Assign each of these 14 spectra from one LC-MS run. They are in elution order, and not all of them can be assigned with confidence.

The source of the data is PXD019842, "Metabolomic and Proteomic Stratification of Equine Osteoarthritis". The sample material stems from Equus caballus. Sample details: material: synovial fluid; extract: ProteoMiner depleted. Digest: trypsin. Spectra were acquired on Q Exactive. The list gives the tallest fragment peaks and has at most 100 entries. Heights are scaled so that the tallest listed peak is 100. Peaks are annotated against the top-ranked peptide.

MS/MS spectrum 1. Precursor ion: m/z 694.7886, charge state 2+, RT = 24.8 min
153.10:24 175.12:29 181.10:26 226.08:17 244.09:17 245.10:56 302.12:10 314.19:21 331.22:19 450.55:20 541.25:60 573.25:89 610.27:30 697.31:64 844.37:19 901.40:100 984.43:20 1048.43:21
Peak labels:
y1	175.12
b2-H2O	226.08
b2	244.09
internal PM[Oxidation]	245.10
internal PM[Oxidation]G	302.12
y2-NH3	314.19
y2	331.22
y9-CH4SO²⁺	541.25
y9²⁺	573.25
y4	610.27
y5	697.31
y6	844.37
y7	901.40
y8-CH4SO	984.43
y8	1048.43
Match: ENPM[Oxidation]GFSC[Trioxidation]QRR, 75%; alternatively ENP[Oxidation]MGFSC[Trioxidation]QRR, 10%
Positional isomers that this scan does not fully resolve.
Protein's organism: Equus caballus | Measured neutral mass: 1387.563 Da

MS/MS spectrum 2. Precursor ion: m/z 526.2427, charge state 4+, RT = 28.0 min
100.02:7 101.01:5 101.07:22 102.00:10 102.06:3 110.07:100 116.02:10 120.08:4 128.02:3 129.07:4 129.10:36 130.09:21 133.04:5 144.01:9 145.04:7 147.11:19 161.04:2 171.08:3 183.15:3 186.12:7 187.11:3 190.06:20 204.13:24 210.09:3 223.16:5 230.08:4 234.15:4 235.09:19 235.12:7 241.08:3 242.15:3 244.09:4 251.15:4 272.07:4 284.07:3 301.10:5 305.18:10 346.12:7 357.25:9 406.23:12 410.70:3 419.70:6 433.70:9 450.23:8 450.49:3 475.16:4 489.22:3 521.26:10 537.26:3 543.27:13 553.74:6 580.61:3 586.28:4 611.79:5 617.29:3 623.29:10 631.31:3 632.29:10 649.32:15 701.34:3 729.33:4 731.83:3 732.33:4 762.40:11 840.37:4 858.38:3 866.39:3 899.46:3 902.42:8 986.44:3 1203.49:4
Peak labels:
Imm-Q	101.07
Imm-E	102.06
Imm-H	110.07
y1-H2O	129.10
y1-NH3	130.09
Imm-C(cam)	133.04
y1	147.11
y2-H2O	186.12
y2-NH3	187.11
a1	190.06
y2	204.13
internal HI-CO	223.16
internal IQ	242.15
internal QD	244.09
internal HI	251.15
y3	305.18
b2	346.12
y4	406.23
y8²⁺	450.23
b3	475.16
y5	521.26
y14³⁺	543.27
y15³⁺	586.28
y6-H2O	631.31
y6-NH3	632.29
y6	649.32
internal PC[Carbamidomethyl]RDTV	729.33
y7	762.40
y8	899.46
b9	1203.49
Match: [Carbamidomethyl]-C[Carbamidomethyl]QEPC[Carbamidomethyl]RDTVHIQDTTGK, 70%
Measured neutral mass: 2100.942 Da

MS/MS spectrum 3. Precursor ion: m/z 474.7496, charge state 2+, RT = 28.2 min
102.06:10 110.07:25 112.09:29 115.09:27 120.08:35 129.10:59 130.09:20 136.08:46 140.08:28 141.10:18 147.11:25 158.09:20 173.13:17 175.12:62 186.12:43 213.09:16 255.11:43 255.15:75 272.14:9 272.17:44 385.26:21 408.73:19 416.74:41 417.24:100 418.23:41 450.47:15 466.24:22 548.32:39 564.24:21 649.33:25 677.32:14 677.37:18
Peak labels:
Imm-R-NH3	112.09
Imm-Y	136.08
y1-NH3	158.09
y1	175.12
b2-NH3	255.11
y2-NH3	255.15
b2	272.14
y2	272.17
y3	385.26
y6-NH3²⁺	408.73
y6²⁺	417.24
parent-NH3²⁺	466.24
y4	548.32
b4	564.24
y5	677.37
Match: DRQ[Deamidated]YLPR, 99%
Backbone bonds with an ion: 6 of 6 | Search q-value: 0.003 | Measured neutral mass: 947.485 Da

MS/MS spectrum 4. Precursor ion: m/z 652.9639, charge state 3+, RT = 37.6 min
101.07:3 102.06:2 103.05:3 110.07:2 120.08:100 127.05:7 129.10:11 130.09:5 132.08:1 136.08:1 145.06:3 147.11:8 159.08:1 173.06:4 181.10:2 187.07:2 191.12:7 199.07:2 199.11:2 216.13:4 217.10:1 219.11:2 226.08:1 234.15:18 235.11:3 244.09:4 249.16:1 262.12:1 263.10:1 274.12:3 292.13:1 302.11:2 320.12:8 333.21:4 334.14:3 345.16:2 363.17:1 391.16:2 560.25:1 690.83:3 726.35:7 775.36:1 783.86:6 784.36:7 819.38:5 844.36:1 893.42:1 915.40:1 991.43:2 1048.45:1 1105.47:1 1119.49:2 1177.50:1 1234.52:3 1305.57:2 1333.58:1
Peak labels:
Imm-Q	101.07
Imm-F	120.08
y1-H2O	129.10
y1-NH3	130.09
a2	145.06
y1	147.11
internal AD-CO	159.08
b2	173.06
internal AD	187.07
internal FA-CO	191.12
y2-H2O	216.13
internal FA	219.11
y2	234.15
internal DF-CO	235.11
internal N[Deamidated]Q	244.09
internal DF	263.10
a3	292.13
b3-H2O	302.11
b3	320.12
y3	333.21
internal DFA	334.14
a4	363.17
b4	391.16
y12²⁺	690.83
y13²⁺	726.35
y14²⁺	783.86
y14²⁺ 13C	784.36
y15²⁺	819.38
b12	1234.52
Match: GDFADAGNRDNTFN[Deamidated]QVSK, 35%; alternatively GDFADAGNRDNTFNQ[Deamidated]VSK, 35%; alternatively GDFADAGN[Deamidated]RDNTFNQVSK, 10%; alternatively GDFADAGNRDN[Deamidated]TFNQVSK, 10%
Positional isomers that this scan does not fully resolve.
Protein's organism: Equus caballus | Measured neutral mass: 1955.870 Da

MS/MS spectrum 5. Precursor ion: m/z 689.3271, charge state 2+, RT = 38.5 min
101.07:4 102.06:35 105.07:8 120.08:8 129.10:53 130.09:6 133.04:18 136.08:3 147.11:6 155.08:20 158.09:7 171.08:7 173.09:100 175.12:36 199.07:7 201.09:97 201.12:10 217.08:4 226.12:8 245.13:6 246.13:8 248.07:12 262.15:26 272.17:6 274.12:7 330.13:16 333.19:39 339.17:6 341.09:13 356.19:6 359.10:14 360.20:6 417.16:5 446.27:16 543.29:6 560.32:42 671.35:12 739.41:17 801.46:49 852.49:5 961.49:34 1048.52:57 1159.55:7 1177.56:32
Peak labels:
Imm-Q	101.07
Imm-E	102.06
Imm-C(cam)	133.04
y1-NH3	158.09
a2	173.09
y1	175.12
internal ES-H2O	199.07
b2	201.09
internal ES	217.08
y2-NH3	245.13
internal C[Carbamidomethyl]L-CO	246.13
internal SC[Carbamidomethyl]	248.07
y2	262.15
internal C[Carbamidomethyl]L	274.12
b3	330.13
y3	333.19
internal LQN	356.19
b4	417.16
y4	446.27
y5-NH3	543.29
y5	560.32
y6-NH3	671.35
y7	801.46
y8	961.49
y9	1048.52
y10-H2O	1159.55
y10	1177.56
Match: AEESC[Carbamidomethyl]LQNLASR, 99%
Backbone bonds with an ion: 9 of 11 | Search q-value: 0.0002 | Protein's organism: Equus caballus | Measured neutral mass: 1376.640 Da | Cleavage: one end was not made by the enzyme

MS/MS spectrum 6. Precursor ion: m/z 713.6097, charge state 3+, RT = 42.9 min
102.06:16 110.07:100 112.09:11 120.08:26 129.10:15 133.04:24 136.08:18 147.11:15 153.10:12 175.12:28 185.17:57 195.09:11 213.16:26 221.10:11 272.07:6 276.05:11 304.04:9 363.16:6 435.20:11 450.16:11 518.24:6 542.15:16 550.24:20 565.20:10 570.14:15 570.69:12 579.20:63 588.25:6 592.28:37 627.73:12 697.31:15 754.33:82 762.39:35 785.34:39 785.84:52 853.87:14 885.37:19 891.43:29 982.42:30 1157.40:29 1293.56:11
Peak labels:
Imm-E	102.06
Imm-H	110.07
Imm-R-NH3	112.09
Imm-F	120.08
Imm-C(cam)	133.04
y1	175.12
internal HG	195.09
a2	276.05
b2	304.04
a4	542.15
y4	550.24
b4	570.14
b9-NH3²⁺	570.69
b9²⁺	579.20
b10²⁺	627.73
y5	697.31
y6	754.33
y13²⁺	785.34
y13²⁺ 13C	785.84
y14²⁺	853.87
y7	885.37
y8	982.42
b9	1157.40
Match: C[Pyro-carbamidomethyl]C[Carbamidomethyl]EHGMRENPMGFSC[Carbamidomethyl]QR, 90%
Backbone bonds with an ion: 9 of 16 | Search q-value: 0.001 | Protein's organism: Equus caballus | Measured neutral mass: 2137.807 Da

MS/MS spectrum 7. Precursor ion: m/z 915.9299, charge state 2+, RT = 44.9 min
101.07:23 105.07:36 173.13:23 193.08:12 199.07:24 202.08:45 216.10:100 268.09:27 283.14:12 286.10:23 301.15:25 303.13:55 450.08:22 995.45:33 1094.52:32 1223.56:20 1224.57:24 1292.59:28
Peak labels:
Imm-Q	101.07
y2	193.08
b2	202.08
internal SQ	216.10
b3-H2O	283.14
b3	301.15
y3-H2O	303.13
b9	995.45
b10	1094.52
b11	1223.56
b11 13C	1224.57
b12-H2O	1292.59
Match: NSVNELSHNVESISQSS, 90%
Backbone bonds with an ion: 6 of 16 | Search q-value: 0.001 | Protein's organism: Equus caballus | Measured neutral mass: 1829.845 Da | Cleavage: one end was not made by the enzyme

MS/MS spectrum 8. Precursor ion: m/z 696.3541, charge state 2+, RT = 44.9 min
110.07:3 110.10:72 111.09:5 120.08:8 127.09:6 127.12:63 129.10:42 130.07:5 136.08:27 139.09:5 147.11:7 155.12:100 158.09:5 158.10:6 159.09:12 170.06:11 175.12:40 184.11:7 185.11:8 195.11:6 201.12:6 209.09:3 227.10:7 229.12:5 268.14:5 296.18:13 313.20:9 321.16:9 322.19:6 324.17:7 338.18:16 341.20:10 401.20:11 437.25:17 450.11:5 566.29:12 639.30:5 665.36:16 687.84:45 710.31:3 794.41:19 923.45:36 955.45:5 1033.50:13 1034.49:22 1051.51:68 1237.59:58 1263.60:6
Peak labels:
a1	127.12
Imm-Y	136.08
b1	155.12
y1-NH3	158.09
Imm-W	159.09
y1	175.12
internal EV-CO	201.12
internal EV	229.12
a2	313.20
y2-NH3	321.16
b2-NH3	324.17
y2	338.18
b2	341.20
y3	437.25
y4	566.29
y5	665.36
parent-NH3²⁺	687.84
b5-NH3	710.31
y6	794.41
y7	923.45
b7	955.45
y8-H2O	1033.50
y8-NH3	1034.49
y8	1051.51
y9	1237.59
Match: [Delta:H(2)C(2)]-KWQEEVEVYR, 90%
Backbone bonds with an ion: 9 of 9 | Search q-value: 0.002 | Protein's organism: Equus caballus | Measured neutral mass: 1390.694 Da

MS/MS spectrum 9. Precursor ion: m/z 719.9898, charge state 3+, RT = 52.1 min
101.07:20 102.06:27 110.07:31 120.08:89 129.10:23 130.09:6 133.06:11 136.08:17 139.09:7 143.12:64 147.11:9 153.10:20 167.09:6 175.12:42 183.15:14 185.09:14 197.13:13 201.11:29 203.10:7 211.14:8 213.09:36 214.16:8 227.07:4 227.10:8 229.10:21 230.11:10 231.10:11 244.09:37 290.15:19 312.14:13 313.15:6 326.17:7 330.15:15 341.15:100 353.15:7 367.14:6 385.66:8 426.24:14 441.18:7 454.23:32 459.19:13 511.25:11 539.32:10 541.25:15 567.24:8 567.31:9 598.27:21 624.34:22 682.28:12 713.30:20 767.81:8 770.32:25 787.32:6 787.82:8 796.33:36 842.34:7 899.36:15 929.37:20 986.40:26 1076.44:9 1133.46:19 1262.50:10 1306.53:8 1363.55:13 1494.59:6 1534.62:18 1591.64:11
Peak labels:
Imm-Q	101.07
Imm-E	102.06
Imm-H	110.07
Imm-F	120.08
y1	175.12
a2	183.15
internal PD-CO	185.09
internal PM-CO	201.11
internal TE-CO	203.10
b2	211.14
internal PD	213.09
internal PM	229.10
internal TE	231.10
internal DQ	244.09
y2	290.15
internal PMT-H2O	312.14
b3	326.17
internal PMT	330.15
internal PDQ	341.15
y6²⁺	385.66
a4	426.24
y7-H2O²⁺	441.18
b4	454.23
internal PMTE	459.19
a5	539.32
y9²⁺	567.24
b5	567.31
y4	598.27
y11²⁺	682.28
y5	713.30
y6	770.32
y13-H2O²⁺	787.32
y13-NH3²⁺	787.82
y13²⁺	796.33
y7	899.36
y8	986.40
y9	1133.46
y10	1262.50
y11	1363.55
y12	1494.59
y13	1591.64
Match: LPDQLPMTEFSEGDNH[Carbamidomethyl]DR, 65%; alternatively LPDQLPMTEFSEGD[Carbamidomethyl]NHDR, 5%
Positional isomers that this scan does not fully resolve.
Measured neutral mass: 2156.948 Da

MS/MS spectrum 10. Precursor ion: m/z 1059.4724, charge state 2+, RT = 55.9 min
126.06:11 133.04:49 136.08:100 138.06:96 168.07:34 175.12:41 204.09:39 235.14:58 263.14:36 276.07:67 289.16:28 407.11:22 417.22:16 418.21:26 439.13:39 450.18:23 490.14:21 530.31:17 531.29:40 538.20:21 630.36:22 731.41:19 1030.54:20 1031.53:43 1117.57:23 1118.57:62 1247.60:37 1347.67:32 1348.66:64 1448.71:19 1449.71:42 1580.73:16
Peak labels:
Imm-C(cam)	133.04
Imm-Y	136.08
y1	175.12
a2	235.14
b2	263.14
internal C[Carbamidomethyl]D	276.07
y2	289.16
internal C[Carbamidomethyl]DM	407.11
y3	418.21
internal YC[Carbamidomethyl]D	439.13
y4	531.29
b4	538.20
y5	630.36
y6	731.41
y9	1031.53
y10	1118.57
y11	1247.60
y12	1348.66
y13	1449.71
y14	1580.73
Match: VYC[Carbamidomethyl]DMTTESGGWTVIQ[Deamidated]NR, 75%; alternatively VYC[Carbamidomethyl]DMTTESGGWTVIQN[Deamidated]R, 25%
Positional isomers that this scan does not fully resolve.
Protein's organism: Equus caballus | Measured neutral mass: 2116.930 Da

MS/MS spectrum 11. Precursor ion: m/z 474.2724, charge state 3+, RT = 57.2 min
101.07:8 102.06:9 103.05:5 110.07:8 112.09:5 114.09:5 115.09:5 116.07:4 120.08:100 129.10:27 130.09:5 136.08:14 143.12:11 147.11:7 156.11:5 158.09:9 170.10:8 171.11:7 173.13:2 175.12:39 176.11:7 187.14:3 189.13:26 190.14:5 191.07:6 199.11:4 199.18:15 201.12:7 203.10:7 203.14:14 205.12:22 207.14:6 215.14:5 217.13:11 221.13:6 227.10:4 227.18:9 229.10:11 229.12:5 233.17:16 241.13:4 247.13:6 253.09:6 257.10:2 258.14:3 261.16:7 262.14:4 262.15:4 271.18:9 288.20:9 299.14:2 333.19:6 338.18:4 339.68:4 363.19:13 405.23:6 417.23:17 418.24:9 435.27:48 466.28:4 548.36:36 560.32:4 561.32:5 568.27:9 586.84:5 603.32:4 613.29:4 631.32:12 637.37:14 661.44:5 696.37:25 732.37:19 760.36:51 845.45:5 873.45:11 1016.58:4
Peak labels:
Imm-E	102.06
Imm-R-NH3	112.09
Imm-F	120.08
y1-NH3	158.09
y1	175.12
internal PE-CO	199.11
internal II-CO	199.18
a2	221.13
internal PE	227.10
internal II	227.18
internal IF-CO	233.17
internal IF	261.16
y2-NH3	271.18
y2	288.20
b3	405.23
y3-NH3	418.24
y3	435.27
y4	548.36
y9²⁺	586.84
a5	603.32
b5	631.32
y10²⁺	637.37
y5	661.44
a6	732.37
b6	760.36
a7	845.45
b7	873.45
y8	1016.58
Match: FTRPEEIIFLR, 99%
Backbone bonds with an ion: 9 of 10 | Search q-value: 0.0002 | Protein's organism: Equus caballus | Measured neutral mass: 1419.795 Da | Cleavage: one end was not made by the enzyme

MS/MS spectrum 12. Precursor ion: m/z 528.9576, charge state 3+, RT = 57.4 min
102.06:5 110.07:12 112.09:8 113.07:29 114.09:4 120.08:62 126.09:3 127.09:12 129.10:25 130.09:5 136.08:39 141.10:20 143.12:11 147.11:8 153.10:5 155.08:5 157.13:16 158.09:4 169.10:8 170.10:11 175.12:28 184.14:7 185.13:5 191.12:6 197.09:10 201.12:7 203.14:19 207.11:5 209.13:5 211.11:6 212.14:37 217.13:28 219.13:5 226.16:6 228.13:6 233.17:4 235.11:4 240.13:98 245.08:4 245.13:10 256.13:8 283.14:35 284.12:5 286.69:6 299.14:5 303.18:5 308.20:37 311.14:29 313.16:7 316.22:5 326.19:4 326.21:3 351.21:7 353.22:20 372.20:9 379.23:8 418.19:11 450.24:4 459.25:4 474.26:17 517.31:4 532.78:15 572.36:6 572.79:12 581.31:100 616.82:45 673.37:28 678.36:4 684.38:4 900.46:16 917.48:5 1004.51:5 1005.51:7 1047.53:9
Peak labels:
Imm-E	102.06
Imm-R-NH3	112.09
Imm-F	120.08
b1	126.09
internal AP-CO	141.10
internal LA-CO	157.13
y1-NH3	158.09
internal AP	169.10
y1	175.12
internal LA	185.13
internal FS-CO	207.11
a2	212.14
internal PF-CO	217.13
internal NL	228.13
internal FS	235.11
b2	240.13
internal PF	245.13
y4²⁺	286.69
y2	303.18
y5²⁺	351.21
b3	353.22
y7-H2O²⁺	450.24
y7²⁺	459.25
y8²⁺	532.78
y4	572.36
y9-NH3²⁺	572.79
y9²⁺	581.31
y10²⁺	616.82
y11²⁺	673.37
y5-NH3	684.38
y7-NH3	900.46
y7	917.48
y8-NH3	1047.53
Match: [Delta:H(2)C(2)]-VNLAPFSEELRQR, 90%
Backbone bonds with an ion: 10 of 12 | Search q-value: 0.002 | Protein's organism: Equus caballus | Measured neutral mass: 1583.851 Da

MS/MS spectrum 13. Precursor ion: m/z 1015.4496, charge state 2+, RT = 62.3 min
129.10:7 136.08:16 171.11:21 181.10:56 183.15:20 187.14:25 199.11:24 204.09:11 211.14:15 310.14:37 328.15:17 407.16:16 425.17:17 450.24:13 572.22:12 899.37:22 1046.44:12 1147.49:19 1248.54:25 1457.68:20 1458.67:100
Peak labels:
internal PT-CO	171.11
internal PT-H2O	181.10
internal PL-CO	183.15
internal PT	199.11
internal PL	211.14
internal PTE-H2O	310.14
internal PTE	328.15
b4-H2O	425.17
b5	572.22
y8	899.37
y9	1046.44
y10	1147.49
y11	1248.54
y13	1458.67
Match: EDPTEPLTTFSQ[Deamidated]FGSC[Carbamidomethyl]GR, 80%
Measured neutral mass: 2028.885 Da

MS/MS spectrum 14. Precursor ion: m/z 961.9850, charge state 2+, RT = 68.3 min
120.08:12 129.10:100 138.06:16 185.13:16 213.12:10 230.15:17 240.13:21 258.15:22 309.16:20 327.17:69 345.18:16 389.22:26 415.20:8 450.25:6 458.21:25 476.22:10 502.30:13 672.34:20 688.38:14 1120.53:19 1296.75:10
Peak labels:
a1	129.10
a2	230.15
b2-H2O	240.13
b2	258.15
b3-H2O	327.17
b3	345.18
y3	389.22
b4-H2O	458.21
b4	476.22
y4	502.30
b6-H2O	672.34
y5	688.38
y9	1120.53
Match: [Carbamidomethyl]-VTSMLTITESDWLNQK, 40%
Measured neutral mass: 1921.955 Da